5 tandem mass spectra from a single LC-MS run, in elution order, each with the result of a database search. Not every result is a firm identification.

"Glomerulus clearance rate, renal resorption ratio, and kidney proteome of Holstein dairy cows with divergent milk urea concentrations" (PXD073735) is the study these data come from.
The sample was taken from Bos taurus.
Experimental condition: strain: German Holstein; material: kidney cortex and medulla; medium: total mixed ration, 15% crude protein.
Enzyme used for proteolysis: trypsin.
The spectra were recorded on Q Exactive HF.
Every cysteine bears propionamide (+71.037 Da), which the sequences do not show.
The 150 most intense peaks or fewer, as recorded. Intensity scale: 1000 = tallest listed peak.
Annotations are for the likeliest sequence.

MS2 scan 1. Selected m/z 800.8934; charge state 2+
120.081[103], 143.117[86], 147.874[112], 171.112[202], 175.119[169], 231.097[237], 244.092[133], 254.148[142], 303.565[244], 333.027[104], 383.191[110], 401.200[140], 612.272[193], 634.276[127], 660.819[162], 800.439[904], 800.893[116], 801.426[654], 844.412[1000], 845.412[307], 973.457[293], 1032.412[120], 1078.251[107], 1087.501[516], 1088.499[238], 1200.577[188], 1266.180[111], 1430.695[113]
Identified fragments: 175.12 [y(1)]; 634.28 [y(5)]; 844.41 [y(7)]; 973.46 [y(8)]; 1087.50 [y(9)]; 1200.58 [y(10)]; 1430.70 [y(12)]; 171.11 [b(2)]; 401.20 [b(4)]; 254.15 [b(3)-H2O]; 383.19 [b(4)-H2O]; 143.12 [a(2)]; 800.89 [p^2+]; 231.10 [int(TE)]; 244.09 [int(NE)]; 845.41 [y(7) 13C]; 1088.50 [y(9) 13C]
Putative peptide: AVTELNEPLSNE[Methyl]DR
Assignment confidence: 0.80
Alternatives: AVTELNEPLSNED[Methyl]R 0.05; something unlisted 0.15
The site of the modification is ambiguous.
Neutral mass: 1599.772 Da

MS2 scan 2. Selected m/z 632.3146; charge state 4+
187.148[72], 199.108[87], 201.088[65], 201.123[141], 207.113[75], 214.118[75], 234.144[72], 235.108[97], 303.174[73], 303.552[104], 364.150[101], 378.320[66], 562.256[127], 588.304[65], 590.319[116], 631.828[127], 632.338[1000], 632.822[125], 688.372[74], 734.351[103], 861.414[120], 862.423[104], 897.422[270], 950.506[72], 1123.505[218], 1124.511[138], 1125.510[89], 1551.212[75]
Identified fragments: 234.14 [y(2)]; 734.35 [y(6)]; 897.42 [y(7)]; 1123.51 [y(9)]; 562.26 [y(9)^2+]; 235.11 [b(2)]; 364.15 [b(3)]; 590.32 [b(5)]; 207.11 [a(2)]; 201.09 [int(AE)]; 201.12 [int(IS)]; 1124.51 [y(9) 13C]; 1125.51 [y(9) 13C2]
Putative peptide: YAELLVSQGVVN[Deamidated]QPEYEEEISK via the M+1 peak
Assignment confidence: 0.40
Alternatives: YAELLVSQGVVNQPEYEEEISK via the M+2 peak 0.25; YAELLVSQ[Deamidated]GVVNQPEYEEEISK via the M+1 peak 0.15; YAELLVSQGVVNQ[Deamidated]PEYEEEISK via the M+1 peak 0.10
Deamidation and a 13C precursor both add about 1 Da.
Neutral mass: 2525.229 Da (M+1 peak)

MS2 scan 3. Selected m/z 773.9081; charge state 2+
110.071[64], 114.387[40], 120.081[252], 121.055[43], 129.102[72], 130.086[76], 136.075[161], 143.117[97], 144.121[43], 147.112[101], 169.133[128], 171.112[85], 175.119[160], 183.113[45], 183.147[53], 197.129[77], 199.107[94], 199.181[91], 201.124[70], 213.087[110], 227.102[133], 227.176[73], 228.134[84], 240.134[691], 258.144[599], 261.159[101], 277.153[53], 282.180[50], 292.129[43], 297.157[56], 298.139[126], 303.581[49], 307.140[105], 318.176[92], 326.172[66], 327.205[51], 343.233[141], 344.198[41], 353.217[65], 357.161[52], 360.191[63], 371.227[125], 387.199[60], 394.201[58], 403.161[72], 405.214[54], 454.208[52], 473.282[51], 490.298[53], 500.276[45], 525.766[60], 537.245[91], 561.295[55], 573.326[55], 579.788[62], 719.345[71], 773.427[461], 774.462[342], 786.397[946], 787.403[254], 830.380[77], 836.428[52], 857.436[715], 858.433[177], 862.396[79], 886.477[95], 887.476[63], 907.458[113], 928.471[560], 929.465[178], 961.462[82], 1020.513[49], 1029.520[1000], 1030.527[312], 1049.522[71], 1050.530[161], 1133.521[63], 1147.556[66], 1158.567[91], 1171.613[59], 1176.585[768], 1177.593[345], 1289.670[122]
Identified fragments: 175.12 [y(1)]; 318.18 [y(2)]; 786.40 [y(6)]; 857.44 [y(7)]; 928.47 [y(8)]; 1029.52 [y(9)]; 1176.59 [y(10)]; 1289.67 [y(11)]; 258.14 [b(3)]; 371.23 [b(4)]; 1158.57 [y(10)-H2O]; 579.79 [y(10)-H2O^2+]; 240.13 [b(3)-H2O]; 353.22 [b(4)-H2O]; 343.23 [a(4)]; 183.11 [int(SL-H2O)]; 199.18 [int(LL-CO)]; 201.12 [int(SL)]; 227.18 [int(LL)]; 261.16 [int(LF)]; 282.18 [int(APL)]; 120.08 [F immonium]; 787.40 [y(6) 13C]; 858.43 [y(7) 13C]; 1030.53 [y(9) 13C]; 1177.59 [y(10) 13C]
Putative peptide: GSLLFTAAPLEEE[Methyl]R
Assignment confidence: 0.75
Alternatives: GSLLFTAAPLE[Methyl]EER 0.05; GSLLFTAAPLEE[Methyl]ER 0.05
The site of the modification is ambiguous.
Neutral mass: 1545.802 Da

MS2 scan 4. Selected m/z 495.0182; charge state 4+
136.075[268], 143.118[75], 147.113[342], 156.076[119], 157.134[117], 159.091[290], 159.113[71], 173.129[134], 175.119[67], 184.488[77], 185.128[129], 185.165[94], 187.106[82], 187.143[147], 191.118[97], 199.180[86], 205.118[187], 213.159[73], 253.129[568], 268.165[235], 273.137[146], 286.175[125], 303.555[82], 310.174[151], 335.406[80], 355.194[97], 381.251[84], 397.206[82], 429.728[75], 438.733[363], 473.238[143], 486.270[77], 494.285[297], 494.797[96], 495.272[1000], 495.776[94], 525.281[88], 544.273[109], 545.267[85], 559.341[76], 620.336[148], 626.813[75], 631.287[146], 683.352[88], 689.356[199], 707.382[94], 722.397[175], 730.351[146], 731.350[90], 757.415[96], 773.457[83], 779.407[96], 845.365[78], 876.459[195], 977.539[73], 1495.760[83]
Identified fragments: 147.11 [y(1)]; 310.17 [y(2)]; 473.24 [y(3)]; 544.27 [y(4)]; 730.35 [y(5)]; 185.13 [b(2)]; 286.18 [b(3)]; 268.17 [b(3)-H2O]; 381.25 [b(4)-H2O]; 157.13 [a(2)]; 355.19 [int(PEK)]; 397.21 [int(PAID)]; 620.34 [int(PEKPPA)]; 136.08 [Y immonium]; 159.09 [W immonium]; 731.35 [y(5) 13C]
Putative peptide: LATLPEKPPAIDWAYYK via the M+1 peak
Assignment confidence: 0.90
Molecular formula: C96H142N20O25
Calculated monoisotopic mass: 1975.0455 Da
Neutral mass: 1976.044 Da (M+1 peak)

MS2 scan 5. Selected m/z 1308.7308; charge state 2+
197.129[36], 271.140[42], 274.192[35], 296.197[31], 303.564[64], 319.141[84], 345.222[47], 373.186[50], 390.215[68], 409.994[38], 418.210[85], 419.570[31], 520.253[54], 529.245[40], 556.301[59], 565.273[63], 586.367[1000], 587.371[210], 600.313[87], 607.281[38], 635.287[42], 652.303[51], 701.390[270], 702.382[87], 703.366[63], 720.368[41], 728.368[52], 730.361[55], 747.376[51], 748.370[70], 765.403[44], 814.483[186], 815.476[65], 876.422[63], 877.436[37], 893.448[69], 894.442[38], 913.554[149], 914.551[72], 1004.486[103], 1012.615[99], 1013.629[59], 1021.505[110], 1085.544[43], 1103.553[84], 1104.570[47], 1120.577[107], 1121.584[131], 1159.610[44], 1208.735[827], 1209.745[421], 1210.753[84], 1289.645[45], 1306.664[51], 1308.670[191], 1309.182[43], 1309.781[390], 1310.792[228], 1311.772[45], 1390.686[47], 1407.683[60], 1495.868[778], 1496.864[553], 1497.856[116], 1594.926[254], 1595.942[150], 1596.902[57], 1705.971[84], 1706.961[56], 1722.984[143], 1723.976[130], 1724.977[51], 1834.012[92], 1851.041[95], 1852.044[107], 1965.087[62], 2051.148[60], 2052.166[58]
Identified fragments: 274.19 [y(2)]; 345.22 [y(3)]; 586.37 [y(6)]; 701.39 [y(7)]; 814.48 [y(8)]; 913.55 [y(9)]; 1012.62 [y(10)]; 1208.74 [y(12)]; 1495.87 [y(14)]; 1594.93 [y(15)]; 1722.98 [y(16)]; 1851.04 [y(17)]; 2051.15 [y(19)]; 319.14 [b(3)]; 418.21 [b(4)]; 565.27 [b(5)]; 652.30 [b(6)]; 765.40 [b(7)]; 893.45 [b(8)]; 1021.51 [b(9)]; 1120.58 [b(10)]; 1306.66 [b(11)]; 1407.68 [b(12)]; 1705.97 [y(16)-NH3]; 1834.01 [y(17)-NH3]; 635.29 [b(6)-NH3]; 747.38 [b(7)-H2O]; 748.37 [b(7)-NH3]; 876.42 [b(8)-NH3]; 1004.49 [b(9)-NH3]; 1103.55 [b(10)-NH3]; 1289.65 [b(11)-NH3]; 1390.69 [b(12)-NH3]; 390.22 [a(4)]; 197.13 [int(PV)]; 271.14 [int(GNV)]; 296.20 [int(PVV)]; 587.37 [y(6) 13C]; 914.55 [y(9) 13C]; 1121.58 [b(10) 13C]; 1209.75 [y(12) 13C]; 1210.75 [y(12) 13C2]; 1496.86 [y(14) 13C]; 1497.86 [y(14) 13C2]; 1595.94 [y(15) 13C]; 1706.96 [y(16)-NH3 13C]; 1723.98 [y(16) 13C]; 1724.98 [y(16) 13C2]; 1852.04 [y(17) 13C]; 2052.17 [y(19) 13C]
Putative peptide: FGNVFSLQQVWTPVVVLN[Deamidated]GLAAVR via the M+1 peak
Assignment confidence: 0.90
Molecular formula: C123H191N31O32
Calculated monoisotopic mass: 2614.4271 Da
Neutral mass: 2615.447 Da (M+1 peak)